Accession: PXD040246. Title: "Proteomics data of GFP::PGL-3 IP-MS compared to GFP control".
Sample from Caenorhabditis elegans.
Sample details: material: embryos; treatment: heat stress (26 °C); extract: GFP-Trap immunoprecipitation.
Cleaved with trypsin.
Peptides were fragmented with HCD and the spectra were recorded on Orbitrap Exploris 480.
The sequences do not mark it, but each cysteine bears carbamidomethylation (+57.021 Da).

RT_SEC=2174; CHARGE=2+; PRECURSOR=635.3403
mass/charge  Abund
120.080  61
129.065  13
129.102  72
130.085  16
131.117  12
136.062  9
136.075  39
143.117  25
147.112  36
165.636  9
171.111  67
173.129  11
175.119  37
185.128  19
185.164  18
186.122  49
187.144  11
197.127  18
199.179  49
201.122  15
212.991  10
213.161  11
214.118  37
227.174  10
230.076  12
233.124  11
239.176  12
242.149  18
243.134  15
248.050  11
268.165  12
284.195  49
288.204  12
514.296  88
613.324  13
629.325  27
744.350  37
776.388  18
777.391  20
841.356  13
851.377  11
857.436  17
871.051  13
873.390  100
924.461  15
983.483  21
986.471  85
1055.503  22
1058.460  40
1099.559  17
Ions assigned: y1 +R at 175.12; y2 +I at 288.20; y4 +PE at 514.30; y5 +D at 629.33; y6 +D at 744.35; y7 +E at 873.39; y8 +I at 986.47; y9 +I at 1099.56; b2 +VA at 171.11; b3 +I at 284.20; a2 at 143.12
Interpretation: VAIIEDDPEIR
Posterior probability: 0.99
Not ruled out: -
Chemical formula: C55H92N14O20
Calculated mass: 1268.6612 Da
Precursor error: +3.8 ppm
Matched intensity: 40%
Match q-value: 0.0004
Neutral mass: 1268.666 Da
Order not shown by the fragments: V1-A2, P8-E9